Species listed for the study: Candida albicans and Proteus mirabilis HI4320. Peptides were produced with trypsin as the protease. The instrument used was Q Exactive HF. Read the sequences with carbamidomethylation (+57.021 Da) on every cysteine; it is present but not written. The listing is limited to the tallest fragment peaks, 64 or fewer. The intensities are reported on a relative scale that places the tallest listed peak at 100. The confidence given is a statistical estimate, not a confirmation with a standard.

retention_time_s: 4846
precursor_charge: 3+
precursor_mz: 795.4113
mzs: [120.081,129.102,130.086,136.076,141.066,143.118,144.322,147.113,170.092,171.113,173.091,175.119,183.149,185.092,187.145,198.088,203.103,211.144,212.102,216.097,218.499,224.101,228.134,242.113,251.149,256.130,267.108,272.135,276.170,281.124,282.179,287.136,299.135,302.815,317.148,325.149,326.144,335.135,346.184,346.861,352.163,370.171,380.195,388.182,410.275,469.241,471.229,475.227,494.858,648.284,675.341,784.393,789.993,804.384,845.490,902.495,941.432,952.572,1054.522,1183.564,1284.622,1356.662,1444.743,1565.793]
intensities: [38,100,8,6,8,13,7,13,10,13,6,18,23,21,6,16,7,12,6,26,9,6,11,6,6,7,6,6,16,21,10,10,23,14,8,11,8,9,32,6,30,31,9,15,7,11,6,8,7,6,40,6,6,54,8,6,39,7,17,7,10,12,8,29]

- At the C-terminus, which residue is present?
  Residue: arginine (R).

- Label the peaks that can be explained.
  175.119,y1 +R
346.184,y3 +GN
475.227,y4 +E
675.341,y6 +TV
804.384,y7 +E
941.432,y8 +H
471.229,y8++
1054.522,y9 +L
1183.564,y10 +E
1284.622,y11 +T
1565.793,y14 +PIA
216.097,b3 +GGT
317.148,b4 +T
388.182,b5 +A
272.135,y2-NH3
198.088,b3-H2O
299.135,b4-H2O
370.171,b5-H2O
469.241,b6-H2O
143.118,internal AV-CO
171.113,internal AV
173.091,internal TA
183.149,internal PI-CO
185.092,internal TT-H2O
203.103,internal TT
211.144,internal PI
228.134,internal AVG
251.149,internal LH
267.108,internal HE
276.170,internal FK
282.179,internal PIA
380.195,internal ELH
410.275,internal KPIA
120.081,immonium F

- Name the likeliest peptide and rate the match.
  GGTTAVGFKPIATELHETVEGNR (confidence 99%)

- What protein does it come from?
  ATP-dependent dethiobiotin synthetase BioD (bioD_2, A0A0J1CFJ2, Proteus mirabilis), residues 30 to 52.

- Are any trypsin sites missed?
  There are none.

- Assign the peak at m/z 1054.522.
  You are looking at y9 at m/z 1054.522, which corresponds to the last 9 residues (LHETVEGNR), charge 1+.

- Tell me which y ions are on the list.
  y1, y3, y4, y6, y7, y8, y9, y10, y11 and y14.